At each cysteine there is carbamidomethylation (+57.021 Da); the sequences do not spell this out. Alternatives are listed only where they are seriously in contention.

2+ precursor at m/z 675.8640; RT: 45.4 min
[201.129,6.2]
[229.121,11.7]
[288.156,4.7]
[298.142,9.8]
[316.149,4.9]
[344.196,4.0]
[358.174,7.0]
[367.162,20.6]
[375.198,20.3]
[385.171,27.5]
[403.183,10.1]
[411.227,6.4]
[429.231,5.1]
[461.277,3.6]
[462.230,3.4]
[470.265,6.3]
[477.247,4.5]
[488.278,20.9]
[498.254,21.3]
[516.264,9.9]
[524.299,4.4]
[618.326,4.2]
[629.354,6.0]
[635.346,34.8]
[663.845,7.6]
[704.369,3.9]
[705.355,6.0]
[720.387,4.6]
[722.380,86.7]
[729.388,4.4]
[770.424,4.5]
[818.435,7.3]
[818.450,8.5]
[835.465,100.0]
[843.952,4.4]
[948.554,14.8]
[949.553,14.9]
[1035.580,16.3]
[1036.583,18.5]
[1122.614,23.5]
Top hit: DLSSILSFINNK
ID confidence: secure
Modified residues: none
Intensity explained: 84%
Bond coverage: 8 of 11
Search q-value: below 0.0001
Neutral mass: 1349.713 Da
Marked peaks:
- y7, 835.465
- y6, 722.380
- y5, 635.346
- b4-H2O, 385.171
- y10, 1122.614
- b5-H2O, 498.254
- y4, 488.278
- y3, 375.198
- y9 iso1, 1036.583
- y9, 1035.580
- y8 iso1, 949.553
- y8, 948.554
- b2, 229.121
- b4, 403.183
- b5, 516.264
- b3-H2O, 298.142
- y7-NH3, 818.435
- y3-NH3, 358.174
- b6, 629.354
- y6-NH3, 705.355
- b3, 316.149
- a3, 288.156
- y5-NH3, 618.326
- y6-H2O, 704.369
- internal-ILSF, 461.277

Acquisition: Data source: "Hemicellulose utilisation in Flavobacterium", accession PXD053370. The sample material stems from Flavobacterium sp. F52. Sample conditions: strain: DSM2064 (UW101); material: whole cells; medium: minimal A medium with glucose. Proteins were digested with trypsin. Data acquired on Orbitrap Fusion.